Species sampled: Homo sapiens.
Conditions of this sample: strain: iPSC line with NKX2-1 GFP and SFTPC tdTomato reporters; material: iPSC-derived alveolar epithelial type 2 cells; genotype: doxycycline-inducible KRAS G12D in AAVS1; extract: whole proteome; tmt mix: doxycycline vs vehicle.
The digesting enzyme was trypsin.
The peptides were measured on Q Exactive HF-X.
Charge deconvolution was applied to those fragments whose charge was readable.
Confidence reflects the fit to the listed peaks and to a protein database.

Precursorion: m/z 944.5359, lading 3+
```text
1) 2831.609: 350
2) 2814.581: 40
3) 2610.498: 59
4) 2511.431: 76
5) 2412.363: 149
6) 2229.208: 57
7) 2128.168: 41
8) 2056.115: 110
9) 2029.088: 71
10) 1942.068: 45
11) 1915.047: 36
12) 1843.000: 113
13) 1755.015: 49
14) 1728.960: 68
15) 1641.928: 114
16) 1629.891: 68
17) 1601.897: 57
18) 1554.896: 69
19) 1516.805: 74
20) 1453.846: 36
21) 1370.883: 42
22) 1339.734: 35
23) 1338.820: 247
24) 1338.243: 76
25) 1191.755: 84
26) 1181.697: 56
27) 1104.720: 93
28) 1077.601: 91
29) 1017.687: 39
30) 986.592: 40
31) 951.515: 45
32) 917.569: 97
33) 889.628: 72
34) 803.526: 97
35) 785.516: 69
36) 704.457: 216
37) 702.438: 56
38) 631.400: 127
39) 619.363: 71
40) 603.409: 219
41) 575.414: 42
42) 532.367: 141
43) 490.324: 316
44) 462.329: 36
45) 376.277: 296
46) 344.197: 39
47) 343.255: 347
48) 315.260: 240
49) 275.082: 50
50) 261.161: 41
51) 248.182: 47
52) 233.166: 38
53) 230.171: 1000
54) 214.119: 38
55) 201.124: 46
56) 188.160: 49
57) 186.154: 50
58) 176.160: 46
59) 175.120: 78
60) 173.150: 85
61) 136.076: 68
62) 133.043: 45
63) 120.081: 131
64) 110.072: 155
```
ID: (+229.16)-IFITVNC(+57.02)LSTDFSSQK(+229.16)GVK(+229.16)
Assignment confidence: high, 99%
Next best: -
Mods: a TMT 6/10/11-plex tag on the N-terminus, carbamidomethylation on C7, a TMT 6/10/11-plex tag on K16 and a TMT 6/10/11-plex tag on K19
Elemental formula: C119[13C]12H214N27[15N]3O36S
Theoretical neutral mass: 2830.5871 Da
Mass error: -0.4 ppm
Share of listed intensity explained: 71%
Cleavages seen: 17 of 18
Neutral mass: 2830.586 Da
Order not shown by the fragments: G17-V18
Peak labels:
376.277  y1
532.367  y3
889.628  y4
1017.687  y5
1104.720  y6
1191.755  y7
1338.820  y8
1453.846  y9
1554.896  y10
1641.928  y11
1755.015  y12
1915.047  y13
2029.088  y14
2128.168  y15
2229.208  y16
343.255  b1
490.324  b2
603.409  b3
704.457  b4
803.526  b5
917.569  b6
1077.601  b7
785.516  b5-H2O
315.260  a1
462.329  a2
575.414  a3
2831.609  parent
201.124  int. TV
214.119  int. VN
233.166  int. FI-CO
261.161  int. FI
275.082  int. NC(+57.02)
120.081  imm F
133.043  imm C(cam)
230.171  intact tag